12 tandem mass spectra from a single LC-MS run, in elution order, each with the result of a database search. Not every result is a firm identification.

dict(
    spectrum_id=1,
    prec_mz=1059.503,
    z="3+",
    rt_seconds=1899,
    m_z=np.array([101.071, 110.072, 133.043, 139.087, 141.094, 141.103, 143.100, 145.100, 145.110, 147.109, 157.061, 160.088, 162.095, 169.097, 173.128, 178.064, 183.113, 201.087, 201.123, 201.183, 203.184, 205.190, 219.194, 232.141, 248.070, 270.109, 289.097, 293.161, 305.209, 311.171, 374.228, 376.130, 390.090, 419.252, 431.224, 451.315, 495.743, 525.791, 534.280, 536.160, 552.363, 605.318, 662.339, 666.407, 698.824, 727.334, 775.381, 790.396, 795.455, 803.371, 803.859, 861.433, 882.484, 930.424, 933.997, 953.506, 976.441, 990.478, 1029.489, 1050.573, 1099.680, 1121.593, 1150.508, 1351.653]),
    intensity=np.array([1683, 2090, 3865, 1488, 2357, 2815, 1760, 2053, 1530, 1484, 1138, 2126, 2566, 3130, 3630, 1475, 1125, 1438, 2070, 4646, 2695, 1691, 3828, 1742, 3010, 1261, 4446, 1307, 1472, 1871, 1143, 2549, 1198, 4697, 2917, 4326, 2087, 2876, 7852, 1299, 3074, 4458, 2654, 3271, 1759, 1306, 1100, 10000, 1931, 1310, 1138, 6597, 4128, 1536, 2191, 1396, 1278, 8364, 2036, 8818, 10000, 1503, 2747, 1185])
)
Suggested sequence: (itraq8)-NDAGQAEC(cam)SC(cam)QVTVDDAPASENTK(itraq8) with an M+1 precursor, 0.90
Interpreted peaks: y1 451.315; y2 552.363; y3 666.407; y4 795.455; y5 882.484; y6 953.506; y7 1050.573; y7^2 525.791; y8 1121.593; y10 1351.653; b1 419.252; b2 534.280; b3 605.318; b4 662.339; b5 790.396; b6 861.433; b7 990.478; b8 1150.508; internal-AP-CO 141.103; internal-AP 169.097; internal-VT-CO 173.128; internal-VT-H2O 183.113; internal-AE 201.087; internal-VT 201.123; internal-C(cam)S 248.070; internal-C(cam)Q 289.097; internal-SC(cam)Q 376.130; internal-C(cam)SC(cam)Q 536.160; imm Q 101.071; imm C(cam) 133.043; cleaved tag 305.209

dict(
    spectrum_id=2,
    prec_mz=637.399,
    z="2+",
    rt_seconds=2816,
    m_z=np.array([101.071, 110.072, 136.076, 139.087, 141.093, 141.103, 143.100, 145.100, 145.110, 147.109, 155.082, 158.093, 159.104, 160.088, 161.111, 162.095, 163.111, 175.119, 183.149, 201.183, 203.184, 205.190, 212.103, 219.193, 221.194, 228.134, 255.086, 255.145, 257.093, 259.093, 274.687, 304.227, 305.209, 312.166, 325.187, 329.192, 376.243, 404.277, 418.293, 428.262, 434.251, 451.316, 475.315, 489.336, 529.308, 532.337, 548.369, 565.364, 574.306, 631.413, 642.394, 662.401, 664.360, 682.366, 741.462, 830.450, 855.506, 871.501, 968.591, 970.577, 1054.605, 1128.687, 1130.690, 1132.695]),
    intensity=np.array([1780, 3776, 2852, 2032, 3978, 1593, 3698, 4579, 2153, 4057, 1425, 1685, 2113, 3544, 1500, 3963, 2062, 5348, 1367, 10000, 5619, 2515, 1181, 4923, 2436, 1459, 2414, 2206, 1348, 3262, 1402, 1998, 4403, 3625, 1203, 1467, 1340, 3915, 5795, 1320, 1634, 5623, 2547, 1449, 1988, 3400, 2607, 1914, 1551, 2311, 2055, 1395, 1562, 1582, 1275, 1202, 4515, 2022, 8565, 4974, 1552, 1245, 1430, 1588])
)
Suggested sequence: (itraq8)-LNVITVGPR with an M+1 precursor, 0.99
Interpreted peaks: y1 175.119; y3 329.192; y4 428.262; y5 529.308; y6 642.394; y7 741.462; y8 855.506; b1 418.293; b2 532.337; b3 631.413; y1-NH3 158.093; y2-NH3 255.145; y3-NH3 312.166

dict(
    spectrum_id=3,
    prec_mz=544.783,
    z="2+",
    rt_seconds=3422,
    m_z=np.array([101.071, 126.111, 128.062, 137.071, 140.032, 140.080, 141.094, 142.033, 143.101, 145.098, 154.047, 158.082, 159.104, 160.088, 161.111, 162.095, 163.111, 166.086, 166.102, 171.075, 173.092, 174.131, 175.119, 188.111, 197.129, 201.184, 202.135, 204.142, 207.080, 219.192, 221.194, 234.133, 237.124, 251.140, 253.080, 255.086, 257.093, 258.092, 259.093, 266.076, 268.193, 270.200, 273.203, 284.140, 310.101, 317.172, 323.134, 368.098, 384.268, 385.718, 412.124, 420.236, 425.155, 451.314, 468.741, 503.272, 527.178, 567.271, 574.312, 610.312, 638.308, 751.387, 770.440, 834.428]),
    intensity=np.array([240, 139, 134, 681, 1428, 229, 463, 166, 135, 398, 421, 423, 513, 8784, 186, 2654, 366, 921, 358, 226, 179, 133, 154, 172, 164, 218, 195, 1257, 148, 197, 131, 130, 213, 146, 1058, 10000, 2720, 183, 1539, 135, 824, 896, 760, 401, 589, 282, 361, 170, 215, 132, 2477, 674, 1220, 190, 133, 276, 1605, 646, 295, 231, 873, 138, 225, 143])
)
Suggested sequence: (itraq8)-DM(ox)ALTAF, 0.80 / anything else, 0.20
Interpreted peaks: y1 166.086; y2 237.124; b1 420.236; b2 567.271; b3 638.308; b4 751.387; b2-CH4SO 503.272; b3-CH4SO 574.312; b5-H2O 834.428; a3 610.312

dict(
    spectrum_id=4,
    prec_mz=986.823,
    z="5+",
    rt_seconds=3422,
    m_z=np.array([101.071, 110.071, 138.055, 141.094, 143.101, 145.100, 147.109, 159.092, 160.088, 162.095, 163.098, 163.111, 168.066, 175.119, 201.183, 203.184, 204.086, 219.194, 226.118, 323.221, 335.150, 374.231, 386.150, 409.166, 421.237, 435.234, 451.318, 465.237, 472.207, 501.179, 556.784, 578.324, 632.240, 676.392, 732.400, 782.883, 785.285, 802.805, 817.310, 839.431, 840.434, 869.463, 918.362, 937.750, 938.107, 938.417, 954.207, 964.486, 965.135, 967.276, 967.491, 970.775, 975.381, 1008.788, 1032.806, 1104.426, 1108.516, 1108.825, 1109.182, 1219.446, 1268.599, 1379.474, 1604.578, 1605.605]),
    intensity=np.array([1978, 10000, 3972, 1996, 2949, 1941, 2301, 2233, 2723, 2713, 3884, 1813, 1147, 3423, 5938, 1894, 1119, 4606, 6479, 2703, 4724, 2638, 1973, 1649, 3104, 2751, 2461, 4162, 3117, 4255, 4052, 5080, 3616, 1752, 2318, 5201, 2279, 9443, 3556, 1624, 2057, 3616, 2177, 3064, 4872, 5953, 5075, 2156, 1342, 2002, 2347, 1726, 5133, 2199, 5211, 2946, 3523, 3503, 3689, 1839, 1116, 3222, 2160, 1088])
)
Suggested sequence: (itraq8)-C(cam)LPGHWGLSHDLLGC(cam)RPC(cam)DC(cam)DVGGALDPQC(cam)DEGTGQC(cam)HC(cam)R with an M+3 precursor, 0.98
Interpreted peaks: y1 175.119; y2 335.150; y3 472.207; y4 632.240; y6 817.310; y6^2 409.166; y7 918.362; y8 975.381; y9 1104.426; y10 1219.446; y11 1379.474; y13 1604.578; y13^2 802.805; b1 465.237; b2 578.324; b4 732.400; b5 869.463; b5^2 435.234; b7^2 556.784; b11^2 782.883; b12^2 839.431; b19^2 1268.599; b21^3 937.750; b22^3 970.775; b24^3 1008.788; b27^3 1108.516; internal-PQ 226.118; internal-PQC(cam) 386.150; imm Q 101.071; imm H 110.071; imm W 159.092

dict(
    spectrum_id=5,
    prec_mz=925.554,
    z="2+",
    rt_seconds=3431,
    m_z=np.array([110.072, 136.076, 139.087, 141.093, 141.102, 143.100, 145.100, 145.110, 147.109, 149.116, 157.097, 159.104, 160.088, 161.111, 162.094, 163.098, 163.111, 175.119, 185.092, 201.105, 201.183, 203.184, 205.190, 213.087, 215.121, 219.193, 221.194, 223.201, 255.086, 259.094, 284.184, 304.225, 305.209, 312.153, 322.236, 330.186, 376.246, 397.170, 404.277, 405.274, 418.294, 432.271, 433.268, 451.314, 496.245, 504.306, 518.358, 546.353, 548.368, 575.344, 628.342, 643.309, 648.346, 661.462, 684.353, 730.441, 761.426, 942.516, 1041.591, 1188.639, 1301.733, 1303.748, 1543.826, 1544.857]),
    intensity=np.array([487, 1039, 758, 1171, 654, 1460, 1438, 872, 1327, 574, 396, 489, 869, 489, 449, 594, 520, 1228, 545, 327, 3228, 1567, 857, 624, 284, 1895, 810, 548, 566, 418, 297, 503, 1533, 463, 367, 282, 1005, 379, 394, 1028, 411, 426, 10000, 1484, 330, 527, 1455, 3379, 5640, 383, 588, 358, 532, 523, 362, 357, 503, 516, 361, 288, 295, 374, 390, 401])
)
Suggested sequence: (itraq8)-QIPSPDVFLPK(itraq8) with an M+1 precursor, 0.99
Interpreted peaks: y1 451.314; y2 548.368; y9 1303.748; b1 433.268; b2 546.353; b4 730.441; b6 942.516; b7 1041.591; b8 1188.639; b9 1301.733; a1 405.274; a2 518.358; internal-PS-CO 157.097; internal-PS 185.092; internal-PD 213.087; internal-PDV 312.153; internal-PSPD 397.170; internal-PSPDVF 643.309; cleaved tag 305.209

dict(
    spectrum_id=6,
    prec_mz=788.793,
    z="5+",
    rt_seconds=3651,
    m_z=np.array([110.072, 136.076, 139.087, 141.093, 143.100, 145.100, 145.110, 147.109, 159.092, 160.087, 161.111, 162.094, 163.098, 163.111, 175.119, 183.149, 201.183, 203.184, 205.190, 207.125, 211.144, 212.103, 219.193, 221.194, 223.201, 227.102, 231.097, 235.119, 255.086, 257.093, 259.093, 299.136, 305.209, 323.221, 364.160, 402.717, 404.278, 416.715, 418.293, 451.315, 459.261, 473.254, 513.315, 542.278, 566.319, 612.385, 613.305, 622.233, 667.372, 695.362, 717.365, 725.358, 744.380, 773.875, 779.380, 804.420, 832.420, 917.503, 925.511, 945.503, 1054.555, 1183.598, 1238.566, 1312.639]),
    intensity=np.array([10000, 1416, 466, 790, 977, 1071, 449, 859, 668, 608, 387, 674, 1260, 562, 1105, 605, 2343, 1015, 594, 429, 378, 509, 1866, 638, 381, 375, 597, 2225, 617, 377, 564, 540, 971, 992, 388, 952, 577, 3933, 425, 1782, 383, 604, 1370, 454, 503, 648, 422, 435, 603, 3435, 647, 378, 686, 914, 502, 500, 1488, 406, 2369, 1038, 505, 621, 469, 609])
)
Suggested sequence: (itraq8)-FGGEHIPNSPFHVLAC(cam)DPLPHEEEPSEVPQLR with an M+1 precursor, 0.90
Interpreted peaks: y1 175.119; y4 513.315; y5 612.385; y8 925.511; y9 1054.555; y10 1183.598; y11 1312.639; y12^2 725.358; y13^2 773.875; b3 566.319; b4 695.362; b5 832.420; b5^2 416.715; b6 945.503; b6^2 473.254; b11^2 744.380; b12^3 542.278; b9-H2O^2 613.305; a4 667.372; internal-IP-CO 183.149; internal-PH-CO 207.125; internal-IP 211.144; internal-PN 212.103; internal-EP 227.102; internal-EE-CO 231.097; internal-PH 235.119; internal-EE 259.093; internal-PNS 299.136; internal-PHE 364.160; imm H 110.072

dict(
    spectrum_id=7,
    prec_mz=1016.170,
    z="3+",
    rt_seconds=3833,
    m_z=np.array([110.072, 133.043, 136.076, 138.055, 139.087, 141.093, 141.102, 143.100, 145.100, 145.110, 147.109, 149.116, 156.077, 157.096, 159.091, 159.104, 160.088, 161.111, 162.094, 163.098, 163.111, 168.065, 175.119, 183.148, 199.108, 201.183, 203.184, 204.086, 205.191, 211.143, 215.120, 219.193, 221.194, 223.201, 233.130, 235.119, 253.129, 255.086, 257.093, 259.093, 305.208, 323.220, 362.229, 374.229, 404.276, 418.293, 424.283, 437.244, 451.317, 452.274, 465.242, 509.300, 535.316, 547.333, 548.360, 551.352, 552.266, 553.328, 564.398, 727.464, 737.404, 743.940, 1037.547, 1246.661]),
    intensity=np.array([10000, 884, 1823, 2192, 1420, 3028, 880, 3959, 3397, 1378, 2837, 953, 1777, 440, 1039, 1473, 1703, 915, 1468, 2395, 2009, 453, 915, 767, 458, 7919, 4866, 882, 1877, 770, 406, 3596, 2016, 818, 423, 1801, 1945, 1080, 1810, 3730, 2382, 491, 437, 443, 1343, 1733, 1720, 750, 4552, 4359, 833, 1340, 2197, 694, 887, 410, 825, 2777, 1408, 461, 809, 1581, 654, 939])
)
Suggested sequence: (itraq8)-FTPPLEDSC(cam)FHYGFNSNYLK(itraq8) with an M+2 precursor, 0.75 / anything else, 0.25
Interpreted peaks: y1 451.317; y2 564.398; y3 727.464; y8 1246.661; b1 452.274; b2 553.328; b2-H2O 535.316; a1 424.283; internal-PPLED 552.266; imm H 110.072; imm C(cam) 133.043; imm Y 136.076

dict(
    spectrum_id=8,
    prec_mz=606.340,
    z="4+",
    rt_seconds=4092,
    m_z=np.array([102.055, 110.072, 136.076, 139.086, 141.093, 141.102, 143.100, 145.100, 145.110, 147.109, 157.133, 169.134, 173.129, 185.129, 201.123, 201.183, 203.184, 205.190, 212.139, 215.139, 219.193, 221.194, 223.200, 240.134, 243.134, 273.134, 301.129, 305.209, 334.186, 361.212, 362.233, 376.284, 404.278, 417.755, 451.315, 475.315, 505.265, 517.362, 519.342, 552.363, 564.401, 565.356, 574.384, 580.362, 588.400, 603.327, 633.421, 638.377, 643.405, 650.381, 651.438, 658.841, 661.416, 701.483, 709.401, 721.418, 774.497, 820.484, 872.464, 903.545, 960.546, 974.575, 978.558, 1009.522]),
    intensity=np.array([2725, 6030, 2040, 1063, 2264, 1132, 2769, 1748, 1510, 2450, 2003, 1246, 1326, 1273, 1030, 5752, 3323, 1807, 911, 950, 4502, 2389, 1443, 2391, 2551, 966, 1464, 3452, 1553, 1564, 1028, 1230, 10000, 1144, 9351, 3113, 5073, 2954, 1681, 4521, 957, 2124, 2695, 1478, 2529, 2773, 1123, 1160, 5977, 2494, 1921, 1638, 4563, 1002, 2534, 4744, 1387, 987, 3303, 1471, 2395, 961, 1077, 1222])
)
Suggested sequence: (itraq8)-VLGSLEALEPVHYEEK(itraq8) with an M+1 precursor, 0.99
Interpreted peaks: y1 451.315; y2 580.362; y3 709.401; y4 872.464; y5 1009.522; y5^2 505.265; y7^2 603.327; b1 404.278; b2 517.362; b3 574.384; b4 661.416; b5 774.497; b6 903.545; b7 974.575; y8-H2O^2 658.841; b4-H2O 643.405; a1 376.284; a4 633.421; internal-AL-CO 157.133; internal-SL-CO 173.129; internal-AL 185.129; internal-SL 201.123; internal-LE-CO 215.139; internal-LE 243.134; internal-HY-CO 273.134; internal-HY 301.129; internal-PVH 334.186; imm E 102.055; imm H 110.072; imm Y 136.076; cleaved tag 305.209

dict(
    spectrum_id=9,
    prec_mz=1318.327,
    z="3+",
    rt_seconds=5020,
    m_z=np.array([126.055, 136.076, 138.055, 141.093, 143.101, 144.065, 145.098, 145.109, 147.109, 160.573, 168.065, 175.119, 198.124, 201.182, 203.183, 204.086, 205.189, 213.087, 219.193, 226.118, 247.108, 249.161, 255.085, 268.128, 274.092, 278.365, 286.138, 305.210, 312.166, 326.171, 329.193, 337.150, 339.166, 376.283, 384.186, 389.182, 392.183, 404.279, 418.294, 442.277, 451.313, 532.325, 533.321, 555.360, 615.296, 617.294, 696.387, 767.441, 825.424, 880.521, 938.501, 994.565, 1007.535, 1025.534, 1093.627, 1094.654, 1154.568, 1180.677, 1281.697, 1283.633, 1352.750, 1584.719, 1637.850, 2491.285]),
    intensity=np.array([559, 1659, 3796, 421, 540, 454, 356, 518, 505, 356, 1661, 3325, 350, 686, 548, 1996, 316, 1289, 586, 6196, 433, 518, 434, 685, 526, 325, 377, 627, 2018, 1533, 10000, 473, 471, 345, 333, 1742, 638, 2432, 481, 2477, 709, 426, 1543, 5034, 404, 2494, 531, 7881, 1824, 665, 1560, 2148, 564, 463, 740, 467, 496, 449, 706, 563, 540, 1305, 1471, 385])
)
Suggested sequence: (itraq8)-VEYELSEEGDEPQYLDLPSTATSVNIPDLLPGR with an M+2 precursor, 0.95
Interpreted peaks: y1 175.119; y3 329.193; y4 442.277; y5 555.360; y7 767.441; y8 880.521; y9 994.565; y10 1093.627; y11 1180.677; y12 1281.697; y13 1352.750; b1 404.279; b2 533.321; b3 696.387; b4 825.424; b5 938.501; b6 1025.534; b7 1154.568; b8 1283.633; b11 1584.719; y3-NH3 312.166; b6-H2O 1007.535; a1 376.283; internal-PQ-CO 198.124; internal-PD 213.087; internal-PQ 226.118; internal-PST-H2O 268.128; internal-PST 286.138; internal-DLP 326.171; internal-PQY 389.182; internal-YLD 392.183; internal-PQYLD 617.294; imm Y 136.076; cleaved tag 305.210

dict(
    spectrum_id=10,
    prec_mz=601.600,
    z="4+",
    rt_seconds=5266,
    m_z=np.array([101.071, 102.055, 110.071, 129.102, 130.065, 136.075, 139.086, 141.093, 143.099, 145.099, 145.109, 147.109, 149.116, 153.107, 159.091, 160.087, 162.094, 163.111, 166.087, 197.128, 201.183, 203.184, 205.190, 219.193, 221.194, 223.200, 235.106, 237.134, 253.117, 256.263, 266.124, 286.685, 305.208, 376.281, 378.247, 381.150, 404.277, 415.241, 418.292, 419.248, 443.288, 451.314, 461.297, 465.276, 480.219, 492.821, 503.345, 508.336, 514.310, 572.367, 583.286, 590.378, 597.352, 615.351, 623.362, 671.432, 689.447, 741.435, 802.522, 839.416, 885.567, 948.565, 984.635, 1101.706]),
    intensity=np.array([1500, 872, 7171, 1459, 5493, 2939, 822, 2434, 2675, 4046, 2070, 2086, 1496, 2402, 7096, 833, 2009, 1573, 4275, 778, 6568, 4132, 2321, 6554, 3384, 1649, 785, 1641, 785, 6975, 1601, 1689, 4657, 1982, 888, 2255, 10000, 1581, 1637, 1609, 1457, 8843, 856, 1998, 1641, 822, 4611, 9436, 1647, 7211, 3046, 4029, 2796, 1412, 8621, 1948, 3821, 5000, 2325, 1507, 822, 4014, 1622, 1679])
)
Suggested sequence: (itraq8)-VVSVLTVVHQDWLN(deam)GK(itraq8), 0.99
Interpreted peaks: y1 451.314; y2 508.336; y3 623.362; b1 404.277; b2 503.345; b3 590.378; b4 689.447; b5 802.522; b8 1101.706; b11^2 741.435; b3-H2O 572.367; b4-H2O 671.432; b6-H2O 885.567; b7-H2O 984.635; a1 376.281; prec-NH3^4 597.352; internal-VH 237.134; internal-HQ 266.124; internal-HQD 381.150; internal-VHQD 480.219; imm Q 101.071; imm H 110.071; imm W 159.091; cleaved tag 305.208

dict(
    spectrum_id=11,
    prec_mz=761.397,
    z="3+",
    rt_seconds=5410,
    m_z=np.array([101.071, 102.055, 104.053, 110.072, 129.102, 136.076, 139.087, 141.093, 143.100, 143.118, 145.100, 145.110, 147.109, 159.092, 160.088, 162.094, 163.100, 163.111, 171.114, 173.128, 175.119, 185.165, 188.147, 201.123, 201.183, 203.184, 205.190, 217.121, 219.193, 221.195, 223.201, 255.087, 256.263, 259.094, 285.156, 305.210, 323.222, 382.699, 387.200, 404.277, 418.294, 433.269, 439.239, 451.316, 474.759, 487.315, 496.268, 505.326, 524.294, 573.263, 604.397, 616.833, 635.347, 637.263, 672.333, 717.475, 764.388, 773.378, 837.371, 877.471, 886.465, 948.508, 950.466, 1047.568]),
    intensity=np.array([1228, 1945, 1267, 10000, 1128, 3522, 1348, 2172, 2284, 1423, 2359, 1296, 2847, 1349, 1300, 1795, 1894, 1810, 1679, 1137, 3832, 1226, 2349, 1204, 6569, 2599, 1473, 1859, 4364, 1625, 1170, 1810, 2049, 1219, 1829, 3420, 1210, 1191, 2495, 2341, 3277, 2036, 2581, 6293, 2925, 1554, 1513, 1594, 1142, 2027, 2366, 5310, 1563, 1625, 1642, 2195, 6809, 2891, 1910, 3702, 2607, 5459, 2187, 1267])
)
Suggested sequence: (itraq8)-QMAEIAVNAVLTVADM(ox)ER with an M+1 precursor, 0.99
Interpreted peaks: y1 175.119; y5 637.263; y7 837.371; y8 950.466; b1 433.269; b3 635.347; b4 764.388; b5 877.471; b6 948.508; b7 1047.568; y3-CH4SO 387.200; y5-CH4SO 573.263; y6-CH4SO 672.333; y7-CH4SO 773.378; y8-CH4SO 886.465; internal-AVN 285.156; imm Q 101.071; imm E 102.055; imm M 104.053; cleaved tag 305.210

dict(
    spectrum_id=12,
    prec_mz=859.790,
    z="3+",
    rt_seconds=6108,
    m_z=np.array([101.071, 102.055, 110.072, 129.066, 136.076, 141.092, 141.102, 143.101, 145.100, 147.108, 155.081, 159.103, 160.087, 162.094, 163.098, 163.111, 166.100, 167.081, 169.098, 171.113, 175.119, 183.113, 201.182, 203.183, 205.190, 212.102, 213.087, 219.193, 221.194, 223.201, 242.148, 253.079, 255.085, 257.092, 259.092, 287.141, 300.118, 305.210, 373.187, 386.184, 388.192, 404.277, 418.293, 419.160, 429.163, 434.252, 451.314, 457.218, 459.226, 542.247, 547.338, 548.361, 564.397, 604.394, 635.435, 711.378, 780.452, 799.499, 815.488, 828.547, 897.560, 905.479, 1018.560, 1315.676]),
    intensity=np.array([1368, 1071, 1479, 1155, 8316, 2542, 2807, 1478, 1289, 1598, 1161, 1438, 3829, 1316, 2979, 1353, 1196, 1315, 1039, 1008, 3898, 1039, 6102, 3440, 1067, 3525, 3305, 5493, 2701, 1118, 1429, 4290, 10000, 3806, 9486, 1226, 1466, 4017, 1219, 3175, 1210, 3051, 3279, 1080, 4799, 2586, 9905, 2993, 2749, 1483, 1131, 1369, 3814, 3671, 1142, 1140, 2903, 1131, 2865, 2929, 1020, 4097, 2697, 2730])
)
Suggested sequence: (itraq8)-EIWGVEPSDLQIPPPNIPRD with an M+1 precursor, 0.50 / (itraq8)-VISSGSVASYVTSPQGFQFRR, 0.05 / anything else, 0.45
Interpreted peaks, assuming the first: y6 711.378; y8 905.479; b1 434.252; b2 547.338; b6 1018.560; imm Q 101.071; imm E 102.055; cleaved tag 305.210

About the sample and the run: The biological source of the sample is Homo sapiens. Recorded for this sample: material: uterosacral ligament connective tissue. The enzyme used for digestion was trypsin. Spectra were acquired on Q Exactive.